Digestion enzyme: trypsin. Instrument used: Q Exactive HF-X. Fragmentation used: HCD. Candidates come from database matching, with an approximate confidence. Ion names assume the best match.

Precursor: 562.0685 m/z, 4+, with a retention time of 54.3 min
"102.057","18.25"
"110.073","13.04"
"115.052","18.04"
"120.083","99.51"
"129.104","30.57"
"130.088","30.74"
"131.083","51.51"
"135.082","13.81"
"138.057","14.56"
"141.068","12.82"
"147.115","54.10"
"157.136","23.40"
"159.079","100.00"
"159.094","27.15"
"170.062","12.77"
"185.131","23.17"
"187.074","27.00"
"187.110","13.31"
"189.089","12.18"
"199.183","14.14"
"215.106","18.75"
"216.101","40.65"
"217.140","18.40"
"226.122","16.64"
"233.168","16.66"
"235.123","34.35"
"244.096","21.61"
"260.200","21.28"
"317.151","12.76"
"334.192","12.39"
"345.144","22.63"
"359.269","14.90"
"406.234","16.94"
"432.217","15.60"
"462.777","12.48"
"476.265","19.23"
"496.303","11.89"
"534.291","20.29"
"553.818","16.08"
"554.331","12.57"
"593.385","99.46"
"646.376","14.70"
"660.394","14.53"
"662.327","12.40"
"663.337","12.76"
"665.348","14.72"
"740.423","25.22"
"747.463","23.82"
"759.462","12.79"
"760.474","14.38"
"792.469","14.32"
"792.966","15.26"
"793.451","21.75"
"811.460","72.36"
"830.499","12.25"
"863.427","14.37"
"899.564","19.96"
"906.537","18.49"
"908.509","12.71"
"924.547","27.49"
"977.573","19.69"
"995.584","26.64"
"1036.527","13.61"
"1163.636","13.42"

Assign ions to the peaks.
147.12 (y1 +K) | 260.20 (y2 +I) | 359.27 (y3 +V) | 593.39 (y5 +PH) | 740.42 (y6 +M[Oxidation]) | 811.46 (y7 +A) | 406.23 (y7^2+) | 924.55 (y8 +I) | 462.78 (y8^2+) | 995.58 (y9 +A) | 792.47 (y15^2+) | 159.08 (b2 +TG) | 216.10 (b3 +G) | 345.14 (b4 +E) | 662.33 (b7 +FGL) | 129.10 (y1-H2O) | 130.09 (y1-NH3) | 747.46 (y7-CH4SO) | 760.47 (y15-CH4SO^2+) | 141.07 (b2-H2O) | 131.08 (a2) | 317.15 (a4) | 115.05 (internal-GG) | 157.14 (internal-LA-CO) | 185.13 (internal-LA) | 187.07 (internal-GE) | 235.12 (internal-PH) | 244.10 (internal-GGE) | 334.19 (internal-PHV) | 476.27 (internal-PHGLA) | 102.06 (Imm-E) | 110.07 (Imm-H) | 120.08 (Imm-F) | 792.97 (y15^2+ iso1)

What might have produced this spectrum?
TGGEFGLPHGLAIAIAM[Oxidation]PHVIK
Probability correct: 99%
Also possible: none in contention

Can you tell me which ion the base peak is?
m/z 159.079 represents b2, namely the first 2 residues (TG), charge 1+.

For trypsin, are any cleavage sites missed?
It has none.